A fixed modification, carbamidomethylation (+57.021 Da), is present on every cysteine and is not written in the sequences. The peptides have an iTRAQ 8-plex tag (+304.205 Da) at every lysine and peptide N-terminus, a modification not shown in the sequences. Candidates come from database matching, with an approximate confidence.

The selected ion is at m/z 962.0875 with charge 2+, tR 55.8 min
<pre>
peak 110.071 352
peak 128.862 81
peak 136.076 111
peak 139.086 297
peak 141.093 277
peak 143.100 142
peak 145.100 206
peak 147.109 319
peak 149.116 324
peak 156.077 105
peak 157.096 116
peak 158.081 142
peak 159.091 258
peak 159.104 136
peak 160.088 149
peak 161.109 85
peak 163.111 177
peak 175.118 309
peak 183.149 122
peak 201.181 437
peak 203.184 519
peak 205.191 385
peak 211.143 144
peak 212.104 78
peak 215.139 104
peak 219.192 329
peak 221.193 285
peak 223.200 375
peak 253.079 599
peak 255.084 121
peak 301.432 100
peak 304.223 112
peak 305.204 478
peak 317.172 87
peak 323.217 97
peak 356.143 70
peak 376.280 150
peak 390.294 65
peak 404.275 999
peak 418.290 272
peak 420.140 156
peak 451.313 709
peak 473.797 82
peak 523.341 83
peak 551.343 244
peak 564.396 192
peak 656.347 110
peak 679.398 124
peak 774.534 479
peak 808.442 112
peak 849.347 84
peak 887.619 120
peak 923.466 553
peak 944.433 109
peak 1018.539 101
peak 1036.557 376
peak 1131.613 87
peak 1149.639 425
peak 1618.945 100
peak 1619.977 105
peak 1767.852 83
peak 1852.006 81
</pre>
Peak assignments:
451.313  y1 +K
564.396  y2 +L
774.534  y4 +PL
887.619  y5 +L
404.275  b1 +V
551.343  b2 +F
679.398  b3 +Q
808.442  b4 +E
923.466  b5 +D
1036.557  b6 +I
1149.639  b7 +L
1018.539  b6-H2O
1131.613  b7-H2O
376.280  a1
523.341  a2
Rank 1: VFQEDILPLLK, probability 99%
Modified residues: only the fixed ones | Monoisotopic mass: 1922.1702 Da | Error: -5.1 ppm | Matched intensity: 34% | Bonds covered: 9 of 10 | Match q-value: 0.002 | Species: Penaeus vannamei | Neutral mass: 1922.160 Da | Cleavage: one end was not made by the enzyme | Order not fixed by the main ion series: P8-L9

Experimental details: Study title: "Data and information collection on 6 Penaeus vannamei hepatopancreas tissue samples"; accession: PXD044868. Taxon: Penaeus vannamei. The enzyme used for digestion was trypsin. Instrument: Q Exactive HF.